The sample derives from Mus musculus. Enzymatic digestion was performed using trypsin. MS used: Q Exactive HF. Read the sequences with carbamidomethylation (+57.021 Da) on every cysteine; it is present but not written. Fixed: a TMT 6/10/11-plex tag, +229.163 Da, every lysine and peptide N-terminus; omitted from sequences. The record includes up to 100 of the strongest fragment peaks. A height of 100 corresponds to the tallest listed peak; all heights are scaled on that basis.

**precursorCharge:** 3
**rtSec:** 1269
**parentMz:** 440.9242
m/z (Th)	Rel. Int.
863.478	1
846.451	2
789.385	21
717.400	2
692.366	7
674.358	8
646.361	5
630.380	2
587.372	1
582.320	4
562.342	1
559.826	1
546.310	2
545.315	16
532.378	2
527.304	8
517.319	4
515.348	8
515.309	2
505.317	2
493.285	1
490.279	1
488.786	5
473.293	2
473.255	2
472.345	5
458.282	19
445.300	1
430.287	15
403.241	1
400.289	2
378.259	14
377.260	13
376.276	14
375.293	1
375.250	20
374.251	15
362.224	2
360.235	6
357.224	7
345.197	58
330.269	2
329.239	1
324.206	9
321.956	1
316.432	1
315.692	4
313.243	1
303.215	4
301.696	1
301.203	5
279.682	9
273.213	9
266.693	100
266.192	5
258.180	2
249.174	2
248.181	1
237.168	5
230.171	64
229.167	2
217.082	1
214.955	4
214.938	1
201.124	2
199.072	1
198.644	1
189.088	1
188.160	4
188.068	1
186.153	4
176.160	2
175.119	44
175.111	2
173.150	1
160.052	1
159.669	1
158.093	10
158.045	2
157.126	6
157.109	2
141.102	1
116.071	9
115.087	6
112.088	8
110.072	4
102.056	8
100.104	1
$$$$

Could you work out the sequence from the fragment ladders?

The precursor appears at m/z 440.9242 with charge 3+; its neutral mass is 1319.751 Da.

Take water plus a proton (19.018) as the start and read the y series from the C-terminus:
y1 175.119: +156.101 = R
y2 532.378: +357.259 = K(+229.16)
y? 863.478: +331.100 = a gap of unknown composition
Mass difference, last y ion to MH+: 457.28 = a gap that fits D + L/I, or E + V, after taking off the terminal +229.16 (order open)

b ladder from the N-terminus, baseline proton = 1.007:
b1 345.197: +344.190 = D with the terminal +229.16
b2 458.282: +113.085 = L/I
b3 545.315: +87.033 = S
b4 674.358: +129.043 = E
b5 789.385: +115.027 = possibly D
The gap from the last b ion to the whole peptide (MH+, less water) is 513.36, which corresponds to a gap that fits K(+229.16) + R (order open)

The steps fix DLSE(115.027 Da)KR, where a mass stands for residues that they leave open. Mass does not tell L from I, so L stands for either.

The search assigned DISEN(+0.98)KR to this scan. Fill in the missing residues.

N(+0.98) accounts for the 115.027 gap (calc. 115.027).
Its calculated mass is 1319.745 Da, and the precursor gives 1319.751.

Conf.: 99%
Fragment matches:
175.119,y1
532.378,y2
266.693,y2^2
324.206,y3^2
863.478,y5
488.786,y6^2
345.197,b1
458.282,b2
545.315,b3
674.358,b4
789.385,b5
157.109,y1-H2O
158.093,y1-NH3
515.348,y2-NH3
258.180,y2-NH3^2
630.380,y3-NH3
315.692,y3-NH3^2
846.451,y5-NH3
527.304,b3-H2O
430.287,a2
517.319,a3
646.361,a4
189.088,internal SE-CO
199.072,internal SE-H2O
201.124,internal IS
217.082,internal SE
445.300,internal N(+0.98)K-CO
473.293,internal N(+0.98)K
102.056,imm E
112.088,imm R-NH3
230.171,intact tag